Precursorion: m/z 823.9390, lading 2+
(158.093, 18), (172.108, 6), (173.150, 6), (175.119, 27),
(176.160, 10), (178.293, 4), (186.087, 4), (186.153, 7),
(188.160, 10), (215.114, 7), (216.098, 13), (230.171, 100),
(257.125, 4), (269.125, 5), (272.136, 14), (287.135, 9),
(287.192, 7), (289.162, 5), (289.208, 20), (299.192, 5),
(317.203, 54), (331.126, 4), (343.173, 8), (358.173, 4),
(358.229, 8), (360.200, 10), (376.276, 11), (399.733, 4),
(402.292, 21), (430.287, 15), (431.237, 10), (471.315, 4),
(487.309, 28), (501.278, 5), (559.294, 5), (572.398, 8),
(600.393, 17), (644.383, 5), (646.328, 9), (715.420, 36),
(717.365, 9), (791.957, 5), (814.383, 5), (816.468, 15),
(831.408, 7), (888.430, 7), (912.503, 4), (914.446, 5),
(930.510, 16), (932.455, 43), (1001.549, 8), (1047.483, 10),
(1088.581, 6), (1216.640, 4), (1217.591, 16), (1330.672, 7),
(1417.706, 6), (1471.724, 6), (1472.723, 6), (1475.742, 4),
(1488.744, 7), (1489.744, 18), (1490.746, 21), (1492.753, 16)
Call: [+229.1629]-SLGLDTNASQAAGGR
Match probability: 99%
Mass error: +2.9 ppm
Share of listed intensity explained: 77%
Bonds covered: 13 of 14
Organism: Mus musculus
Residues the ladder does not order: none
Marked peaks:
y1	175.119
y3	289.162
y4	360.200
y5	431.237
y6	559.294
y7	646.328
y8	717.365
y9	831.408
y10	932.455
y11	1047.483
y13	1217.591
y14	1330.672
b1	317.203
b2	430.287
b3	487.309
b4	600.393
b5	715.420
b6	816.468
b7	930.510
b8	1001.549
b9	1088.581
b10	1216.640
y1-NH3	158.093
y2-NH3	215.114
y3-NH3	272.136
y4-NH3	343.173
y9-NH3	814.383
y10-H2O	914.446
b7-H2O	912.503
a1	289.208
a2	402.292
a4	572.398
internal-NA	186.087
internal-TN	216.098
internal-AAGG	257.125
internal-TNA-H2O	269.125
internal-TNA	287.135
internal-DTN	331.126
internal-ASQA	358.173
intact tag	230.171

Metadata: The sample comes from Mus musculus. Recorded for this sample: material: spinal cord, Triton X-100 insoluble fraction; extract: 0.5% Triton X-100 insoluble fraction. Digestion protease: trypsin. The instrument was Orbitrap Fusion Lumos.